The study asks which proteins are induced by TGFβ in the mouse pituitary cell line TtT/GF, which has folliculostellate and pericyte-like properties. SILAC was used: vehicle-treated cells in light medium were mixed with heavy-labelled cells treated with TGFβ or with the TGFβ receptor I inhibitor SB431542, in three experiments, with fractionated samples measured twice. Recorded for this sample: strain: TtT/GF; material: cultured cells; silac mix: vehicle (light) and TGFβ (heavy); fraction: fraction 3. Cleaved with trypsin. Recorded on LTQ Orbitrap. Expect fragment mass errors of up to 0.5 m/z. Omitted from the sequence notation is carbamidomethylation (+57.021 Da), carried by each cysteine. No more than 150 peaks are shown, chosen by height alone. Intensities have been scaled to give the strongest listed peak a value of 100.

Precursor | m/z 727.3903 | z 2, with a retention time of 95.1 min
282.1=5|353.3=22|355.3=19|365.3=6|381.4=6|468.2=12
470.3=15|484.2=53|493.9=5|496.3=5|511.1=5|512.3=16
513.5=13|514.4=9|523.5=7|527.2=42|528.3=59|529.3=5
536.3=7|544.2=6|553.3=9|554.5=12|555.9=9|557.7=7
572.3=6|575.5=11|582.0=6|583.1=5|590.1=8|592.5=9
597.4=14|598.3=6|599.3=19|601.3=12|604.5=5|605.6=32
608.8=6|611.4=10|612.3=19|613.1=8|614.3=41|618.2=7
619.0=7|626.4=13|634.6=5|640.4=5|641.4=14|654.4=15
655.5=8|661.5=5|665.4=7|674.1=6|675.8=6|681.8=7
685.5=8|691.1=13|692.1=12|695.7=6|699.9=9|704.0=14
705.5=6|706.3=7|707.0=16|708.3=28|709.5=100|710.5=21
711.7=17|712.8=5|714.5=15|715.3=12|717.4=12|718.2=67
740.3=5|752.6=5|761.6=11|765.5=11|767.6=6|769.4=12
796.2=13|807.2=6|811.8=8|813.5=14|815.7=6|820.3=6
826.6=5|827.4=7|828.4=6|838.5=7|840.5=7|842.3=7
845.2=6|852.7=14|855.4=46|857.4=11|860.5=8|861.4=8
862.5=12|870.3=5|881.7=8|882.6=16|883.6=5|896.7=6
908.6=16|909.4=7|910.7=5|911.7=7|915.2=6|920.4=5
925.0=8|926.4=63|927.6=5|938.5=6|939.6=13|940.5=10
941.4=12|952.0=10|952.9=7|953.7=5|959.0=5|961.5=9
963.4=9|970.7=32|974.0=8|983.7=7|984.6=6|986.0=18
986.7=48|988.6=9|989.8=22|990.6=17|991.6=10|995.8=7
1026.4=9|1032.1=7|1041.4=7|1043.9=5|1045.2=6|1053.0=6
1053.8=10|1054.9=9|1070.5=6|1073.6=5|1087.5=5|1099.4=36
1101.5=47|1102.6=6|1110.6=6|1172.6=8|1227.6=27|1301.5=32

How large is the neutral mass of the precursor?
The m/z less the proton mass (1.00728), all multiplied by 2, is 1452.766 Da.

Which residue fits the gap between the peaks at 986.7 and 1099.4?
The separation is 112.7, consistent with leucine or isoleucine (L/I) at residue mass 113.1.

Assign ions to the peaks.
- 282.1: y2 +EK(+6.02)
- 353.3: y3 +A
- 484.2: y4 +M
- 597.4: y5 +I
- 855.4: y7 +EE
- 986.7: y8 +M
- 1099.4: y9 +L
- 1227.6: y10 +Q
- 614.3: y10²⁺
- 355.3: b3 +LIQ
- 468.2: b4 +L
- 599.3: b5 +M
- 857.4: b7 +EE
- 970.7: b8 +I
- 1101.5: b9 +M
- 1172.6: b10 +A
- 1301.5: b11 +E
- 708.3: y6-H2O
- 840.5: b7-NH3
- 718.2: parent-H2O²⁺
- 598.3: y5+i
- 1102.6: b9+i

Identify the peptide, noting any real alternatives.
LIQLMEEIMAEK(+6.02), high